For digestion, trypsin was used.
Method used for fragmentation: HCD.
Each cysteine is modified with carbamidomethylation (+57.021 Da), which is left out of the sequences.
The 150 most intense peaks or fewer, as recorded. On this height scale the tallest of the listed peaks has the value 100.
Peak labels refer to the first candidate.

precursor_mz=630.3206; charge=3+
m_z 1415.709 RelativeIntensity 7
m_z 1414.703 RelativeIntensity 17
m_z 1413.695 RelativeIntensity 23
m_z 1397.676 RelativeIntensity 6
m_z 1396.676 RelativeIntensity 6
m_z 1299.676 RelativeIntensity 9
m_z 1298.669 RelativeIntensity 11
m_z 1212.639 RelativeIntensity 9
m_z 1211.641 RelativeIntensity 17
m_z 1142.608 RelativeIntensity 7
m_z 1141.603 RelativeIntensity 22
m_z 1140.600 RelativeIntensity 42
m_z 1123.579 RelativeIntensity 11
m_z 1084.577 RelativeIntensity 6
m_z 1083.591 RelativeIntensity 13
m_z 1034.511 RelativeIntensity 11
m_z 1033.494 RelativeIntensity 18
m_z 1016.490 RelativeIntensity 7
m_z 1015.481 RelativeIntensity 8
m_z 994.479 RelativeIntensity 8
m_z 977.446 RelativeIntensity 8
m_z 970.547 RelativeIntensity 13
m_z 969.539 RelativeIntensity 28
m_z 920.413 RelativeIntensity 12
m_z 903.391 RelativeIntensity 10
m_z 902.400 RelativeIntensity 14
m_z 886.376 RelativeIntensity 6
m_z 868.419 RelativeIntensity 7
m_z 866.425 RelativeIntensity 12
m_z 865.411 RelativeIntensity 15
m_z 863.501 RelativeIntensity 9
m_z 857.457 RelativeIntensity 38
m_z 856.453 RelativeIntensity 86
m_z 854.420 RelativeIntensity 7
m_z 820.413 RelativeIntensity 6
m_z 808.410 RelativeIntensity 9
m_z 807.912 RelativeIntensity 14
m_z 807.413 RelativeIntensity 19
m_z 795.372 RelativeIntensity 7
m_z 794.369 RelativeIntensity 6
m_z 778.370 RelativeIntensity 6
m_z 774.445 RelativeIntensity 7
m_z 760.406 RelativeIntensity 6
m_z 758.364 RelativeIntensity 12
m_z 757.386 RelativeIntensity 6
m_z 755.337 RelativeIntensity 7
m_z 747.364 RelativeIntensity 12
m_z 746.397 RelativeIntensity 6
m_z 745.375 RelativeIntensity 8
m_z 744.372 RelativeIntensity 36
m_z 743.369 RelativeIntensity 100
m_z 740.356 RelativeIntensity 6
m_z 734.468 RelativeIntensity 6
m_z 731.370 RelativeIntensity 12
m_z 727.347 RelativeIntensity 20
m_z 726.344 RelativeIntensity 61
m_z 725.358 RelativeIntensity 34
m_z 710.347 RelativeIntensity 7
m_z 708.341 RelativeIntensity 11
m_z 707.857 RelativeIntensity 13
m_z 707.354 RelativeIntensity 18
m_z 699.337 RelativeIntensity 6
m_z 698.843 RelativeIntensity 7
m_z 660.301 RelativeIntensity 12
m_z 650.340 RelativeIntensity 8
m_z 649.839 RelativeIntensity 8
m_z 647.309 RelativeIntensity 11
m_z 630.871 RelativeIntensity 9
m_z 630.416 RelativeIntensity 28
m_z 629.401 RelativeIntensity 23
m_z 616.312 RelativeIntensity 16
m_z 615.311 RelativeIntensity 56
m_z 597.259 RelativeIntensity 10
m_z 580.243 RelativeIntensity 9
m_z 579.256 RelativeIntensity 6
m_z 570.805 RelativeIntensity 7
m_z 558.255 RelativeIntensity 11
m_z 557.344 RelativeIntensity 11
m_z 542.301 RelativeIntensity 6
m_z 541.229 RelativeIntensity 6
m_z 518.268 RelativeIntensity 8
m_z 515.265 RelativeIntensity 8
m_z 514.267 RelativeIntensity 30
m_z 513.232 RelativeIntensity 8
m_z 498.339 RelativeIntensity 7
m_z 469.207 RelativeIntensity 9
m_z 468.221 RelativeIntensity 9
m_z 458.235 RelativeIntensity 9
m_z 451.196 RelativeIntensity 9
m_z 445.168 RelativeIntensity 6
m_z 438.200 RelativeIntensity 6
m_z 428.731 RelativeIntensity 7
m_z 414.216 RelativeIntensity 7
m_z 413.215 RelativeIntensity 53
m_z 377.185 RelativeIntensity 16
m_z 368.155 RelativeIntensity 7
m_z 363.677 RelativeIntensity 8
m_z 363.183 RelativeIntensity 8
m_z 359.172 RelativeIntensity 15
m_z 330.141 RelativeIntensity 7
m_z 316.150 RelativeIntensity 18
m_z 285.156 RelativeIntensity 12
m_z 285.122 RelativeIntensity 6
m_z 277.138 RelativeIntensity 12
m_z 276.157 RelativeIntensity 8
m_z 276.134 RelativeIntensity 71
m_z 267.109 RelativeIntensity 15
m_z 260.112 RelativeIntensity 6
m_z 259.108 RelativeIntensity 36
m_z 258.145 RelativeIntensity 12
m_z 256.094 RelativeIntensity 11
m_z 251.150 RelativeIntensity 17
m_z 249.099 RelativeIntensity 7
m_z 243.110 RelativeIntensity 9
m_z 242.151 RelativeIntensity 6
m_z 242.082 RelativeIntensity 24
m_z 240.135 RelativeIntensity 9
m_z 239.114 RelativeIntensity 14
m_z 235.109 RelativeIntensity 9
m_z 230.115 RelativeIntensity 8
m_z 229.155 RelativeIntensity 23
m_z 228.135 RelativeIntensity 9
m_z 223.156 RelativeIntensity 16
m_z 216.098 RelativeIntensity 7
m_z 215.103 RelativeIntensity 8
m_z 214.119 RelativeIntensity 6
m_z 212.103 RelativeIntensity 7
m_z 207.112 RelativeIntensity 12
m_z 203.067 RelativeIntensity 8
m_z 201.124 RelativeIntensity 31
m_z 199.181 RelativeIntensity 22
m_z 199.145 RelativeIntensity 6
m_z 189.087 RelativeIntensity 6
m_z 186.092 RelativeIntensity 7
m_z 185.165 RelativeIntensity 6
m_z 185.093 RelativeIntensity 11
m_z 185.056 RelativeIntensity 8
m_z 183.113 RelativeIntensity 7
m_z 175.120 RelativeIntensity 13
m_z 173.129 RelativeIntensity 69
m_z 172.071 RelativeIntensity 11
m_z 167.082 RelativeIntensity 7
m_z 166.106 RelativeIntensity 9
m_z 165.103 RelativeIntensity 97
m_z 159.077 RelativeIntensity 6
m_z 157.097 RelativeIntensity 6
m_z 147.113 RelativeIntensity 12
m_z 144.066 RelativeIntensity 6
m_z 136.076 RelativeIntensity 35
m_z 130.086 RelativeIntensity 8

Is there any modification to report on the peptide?
Modifications to report: none.

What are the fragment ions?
[(147.113, "y1"), (276.157, "y2"), (413.215, "y3"), (207.112, "y3²⁺"), (514.267, "y4"), (615.311, "y5"), (743.369, "y6"), (856.453, "y7"), (428.731, "y7²⁺"), (969.539, "y8"), (1083.591, "y9"), (542.301, "y9²⁺"), (1140.600, "y10"), (570.805, "y10²⁺"), (1211.641, "y11"), (1298.669, "y12"), (649.839, "y12²⁺"), (1413.695, "y13"), (707.354, "y13²⁺"), (276.134, "b2"), (377.185, "b3"), (920.413, "b9"), (1033.494, "b10"), (130.086, "y1-NH3"), (258.145, "y2-H2O"), (725.358, "y6-H2O"), (726.344, "y6-NH3"), (363.183, "y6-H2O²⁺"), (363.677, "y6-NH3²⁺"), (1123.579, "y10-NH3"), (1396.676, "y13-NH3"), (698.843, "y13-NH3²⁺"), (259.108, "b2-NH3"), (359.172, "b3-H2O"), (458.235, "b4-H2O"), (660.301, "b6-H2O"), (902.400, "b9-H2O"), (903.391, "b9-NH3"), (1015.481, "b10-H2O"), (159.077, "int(SA)"), (172.071, "int(GN)"), (173.129, "int(TV-CO)"), (183.113, "int(TV-H2O)"), (185.056, "int(DS-H2O)"), (201.124, "int(TV)"), (203.067, "int(DS)"), (212.103, "int(QT-H2O)"), (215.103, "int(VD)"), (216.098, "int(SAG)"), (228.135, "int(NL)"), (230.115, "int(QT)"), (239.114, "int(TH)"), (242.151, "int(IQ)"), (243.110, "int(AGN)"), (249.099, "int(HE-H2O)"), (267.109, "int(HE)"), (285.156, "int(GNL)"), (316.150, "int(TVD)"), (330.141, "int(SAGN)"), (368.155, "int(THE)"), (468.221, "int(QTTH)"), (469.207, "int(TTHE)"), (260.112, "b2-NH3 M+1"), (277.138, "b2 M+1"), (414.216, "y3 M+1"), (515.265, "y4 M+1"), (616.312, "y5 M+1"), (650.340, "y12²⁺ M+1"), (707.857, "y13²⁺ M+1"), (727.347, "y6-NH3 M+1"), (744.372, "y6 M+1"), (745.375, "y6 M+2"), (857.457, "y7 M+1"), (970.547, "y8 M+1"), (1016.490, "b10-H2O M+1"), (1141.603, "y10 M+1"), (1142.608, "y10 M+2"), (1212.639, "y11 M+1"), (1299.676, "y12 M+1"), (1397.676, "y13-NH3 M+1"), (1414.703, "y13 M+1"), (1415.709, "y13 M+2")]

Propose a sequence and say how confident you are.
{"FQTVDSAGNLIQTTHEK": 0.99}

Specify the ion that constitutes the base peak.
At m/z 743.369: y6, corresponding to the last 6 residues (QTTHEK), charge 1+.